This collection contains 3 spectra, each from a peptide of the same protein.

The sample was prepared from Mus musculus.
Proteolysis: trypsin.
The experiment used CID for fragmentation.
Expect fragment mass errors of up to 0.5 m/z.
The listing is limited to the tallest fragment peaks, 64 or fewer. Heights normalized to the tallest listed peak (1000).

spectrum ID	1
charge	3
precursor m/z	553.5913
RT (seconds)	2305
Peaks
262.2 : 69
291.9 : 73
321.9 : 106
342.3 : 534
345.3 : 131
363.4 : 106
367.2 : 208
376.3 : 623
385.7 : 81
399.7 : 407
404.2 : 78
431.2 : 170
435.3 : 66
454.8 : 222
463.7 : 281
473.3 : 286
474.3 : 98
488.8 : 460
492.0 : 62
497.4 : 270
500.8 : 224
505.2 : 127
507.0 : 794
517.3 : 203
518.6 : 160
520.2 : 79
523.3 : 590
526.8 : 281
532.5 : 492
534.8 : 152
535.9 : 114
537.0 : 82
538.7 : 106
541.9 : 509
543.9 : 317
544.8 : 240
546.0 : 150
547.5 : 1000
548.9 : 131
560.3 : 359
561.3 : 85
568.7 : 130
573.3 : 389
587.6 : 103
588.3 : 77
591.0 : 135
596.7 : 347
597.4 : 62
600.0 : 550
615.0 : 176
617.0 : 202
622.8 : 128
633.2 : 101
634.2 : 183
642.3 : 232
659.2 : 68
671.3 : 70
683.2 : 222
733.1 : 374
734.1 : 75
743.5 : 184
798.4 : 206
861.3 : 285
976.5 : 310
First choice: [TMT6plex]-EDVC[Carbamidomethyl]QDC[Carbamidomethyl]M[Oxidation]K[TMT6plex] [confident, 99%]
Ions assigned:
| m/z | ion |
|---|---|
| 547.5 | prec-H2O^3 |
| 376.3 | y1 |
| 523.3 | y2 |
| 342.3 | y3^2 |
| 488.8 | b6^2 |
| 399.7 | y4^2 |
| 573.3 | b3 |
| 733.1 | b4 |
| 543.9 | y6^2 |
| 976.5 | b6 |
| 861.3 | b5 |
| 463.7 | y5^2 |
| 683.2 | y3 |
| 367.2 | b4^2 |
| 798.4 | y4 |
| 431.2 | b5^2 |
| 568.7 | b7^2 |
| 505.2 | y2-H2O |
| 734.1 | b4 isotope |
| 262.2 | y2^2 |

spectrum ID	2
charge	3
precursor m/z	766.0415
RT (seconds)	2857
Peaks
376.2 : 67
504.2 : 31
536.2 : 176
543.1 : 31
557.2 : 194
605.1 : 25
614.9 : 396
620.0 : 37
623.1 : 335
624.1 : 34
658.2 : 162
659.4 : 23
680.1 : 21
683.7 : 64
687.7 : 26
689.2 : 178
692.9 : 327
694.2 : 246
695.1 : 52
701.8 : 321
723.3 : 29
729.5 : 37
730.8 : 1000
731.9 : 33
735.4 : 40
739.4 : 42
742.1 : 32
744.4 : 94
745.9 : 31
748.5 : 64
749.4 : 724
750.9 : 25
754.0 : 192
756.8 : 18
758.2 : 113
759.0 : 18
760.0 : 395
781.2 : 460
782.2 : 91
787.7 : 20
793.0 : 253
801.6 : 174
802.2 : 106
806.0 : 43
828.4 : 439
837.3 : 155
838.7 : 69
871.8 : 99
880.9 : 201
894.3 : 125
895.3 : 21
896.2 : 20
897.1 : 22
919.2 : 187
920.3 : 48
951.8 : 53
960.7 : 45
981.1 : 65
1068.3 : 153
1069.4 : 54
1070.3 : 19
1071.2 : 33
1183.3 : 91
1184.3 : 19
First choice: [TMT6plex]-TC[Carbamidomethyl]EWIH[Carbamidomethyl]DSSLSASC[Carbamidomethyl]K[TMT6plex] [probable, 90%]
Ions assigned:
| m/z | ion |
|---|---|
| 749.4 | b10-H2O^2 |
| 781.2 | y5 |
| 828.4 | b12-H2O^2 |
| 614.9 | b7^2 |
| 760.0 | prec-H2O^3 |
| 623.1 | y3 |
| 692.9 | b9-H2O^2 |
| 701.8 | b9^2 |
| 793.0 | b11-H2O^2 |
| 694.2 | y4 |
| 880.9 | b13^2 |
| 557.2 | b6^2 |
| 919.2 | b5 |
| 689.2 | y10^2 |
| 536.2 | y2 |
| 801.6 | b11^2 |
| 658.2 | b8^2 |
| 837.3 | b12^2 |
| 1068.3 | y8 |
| 894.3 | y6 |
| 758.2 | b10^2 |
| 871.8 | b13-H2O^2 |
| 782.2 | y5 isotope |
| 1183.3 | y9 |
| 838.7 | y12^2 |
| 376.2 | y1 |
| 1069.4 | y8 isotope |
| 951.8 | b14-H2O^2 |
| 695.1 | y4 isotope |
| 920.3 | b5 isotope |
| 960.7 | b14^2 |
| 620.0 | b3 |
| 624.1 | y3 isotope |
| 745.9 | y11^2 |
| 605.1 | y3-H2O |
| 895.3 | y6 isotope |
| 1184.3 | y9 isotope |

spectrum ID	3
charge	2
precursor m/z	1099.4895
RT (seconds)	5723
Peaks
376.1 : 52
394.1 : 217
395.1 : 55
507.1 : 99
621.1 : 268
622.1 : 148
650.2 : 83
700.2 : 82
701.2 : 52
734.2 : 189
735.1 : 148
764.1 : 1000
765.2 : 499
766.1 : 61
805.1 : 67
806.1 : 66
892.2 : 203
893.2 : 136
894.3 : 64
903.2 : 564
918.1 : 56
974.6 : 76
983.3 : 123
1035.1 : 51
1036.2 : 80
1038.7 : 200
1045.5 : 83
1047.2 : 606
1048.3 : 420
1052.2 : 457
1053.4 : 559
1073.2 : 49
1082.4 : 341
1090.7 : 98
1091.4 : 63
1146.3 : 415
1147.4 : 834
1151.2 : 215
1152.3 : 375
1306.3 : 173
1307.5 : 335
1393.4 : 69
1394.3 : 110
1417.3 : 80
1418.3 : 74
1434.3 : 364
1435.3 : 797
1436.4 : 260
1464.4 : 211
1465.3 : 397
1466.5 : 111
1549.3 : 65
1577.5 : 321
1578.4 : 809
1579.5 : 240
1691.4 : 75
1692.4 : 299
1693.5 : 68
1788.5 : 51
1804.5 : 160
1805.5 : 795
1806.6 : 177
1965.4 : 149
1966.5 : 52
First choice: [TMT6plex]-GEM[Oxidation]SNPGEVC[Carbamidomethyl]SALNLC[Carbamidomethyl]QS [confident, 99%]
Ions assigned:
| m/z | ion |
|---|---|
| 764.1 | b5 |
| 1047.2 | b8 |
| 765.2 | b5 isotope |
| 1052.2 | y9 |
| 1048.3 | b8 isotope |
| 1146.3 | b9 |
| 1434.3 | y13 |
| 1577.5 | b13 |
| 621.1 | y5 |
| 394.1 | y3 or y7-H2O^2 |
| 1151.2 | y10 |
| 1464.4 | b12 |
| 892.2 | y8 |
| 734.2 | y6 |
| 1306.3 | b10 |
| 893.2 | y8 isotope |
| 507.1 | y4 |
| 650.2 | b4 |
| 1417.3 | y13-NH3 |
| 1691.4 | b14 |
| 1418.3 | y13-NH3 isotope |
| 1393.4 | b11 |
| 805.1 | y7 |
| 918.1 | b7 |
| 1035.1 | y9-NH3 |

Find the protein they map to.
Prosaposin (Psap, Q61207).

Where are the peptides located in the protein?
TCEWIHDSSLSASCK (93-107), GEMSNPGEVCSALNLCQS (123-140), EDVCQDCMK (194-202).

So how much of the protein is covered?
42 of its 557 residues (8%).